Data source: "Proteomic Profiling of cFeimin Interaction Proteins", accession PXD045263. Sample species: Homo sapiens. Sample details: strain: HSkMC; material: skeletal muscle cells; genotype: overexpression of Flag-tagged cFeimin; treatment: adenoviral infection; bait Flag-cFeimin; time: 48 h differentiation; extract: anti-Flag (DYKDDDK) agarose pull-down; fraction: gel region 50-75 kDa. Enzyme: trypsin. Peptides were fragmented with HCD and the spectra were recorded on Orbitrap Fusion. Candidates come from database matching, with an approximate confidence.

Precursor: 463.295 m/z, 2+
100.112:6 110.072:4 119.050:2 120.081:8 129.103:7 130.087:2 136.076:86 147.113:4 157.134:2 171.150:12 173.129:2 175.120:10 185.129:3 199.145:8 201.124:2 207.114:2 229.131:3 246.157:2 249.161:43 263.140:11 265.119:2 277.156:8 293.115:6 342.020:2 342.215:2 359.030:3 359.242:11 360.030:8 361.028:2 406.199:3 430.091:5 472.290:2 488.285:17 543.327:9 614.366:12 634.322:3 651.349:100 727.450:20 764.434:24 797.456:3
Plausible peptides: {"VVLAASPLR": "firm"}
PTMs: none
Molecular formula: C42H76N12O11
Intensity explained: 16%
Backbone bonds with an ion: 5 of 8
Source protein: Protein mono-ADP-ribosyltransferase PARP12 (PARP12, Q9H0J9)
Location: 65-73
Neutral mass: 924.575 Da
Order taken from the database: S6-L8
Peaks accounted for: 171.150 a2, 175.120 y1, 199.145 b2, 472.290 y4, 543.327 y5, 614.366 y6, 727.450 y7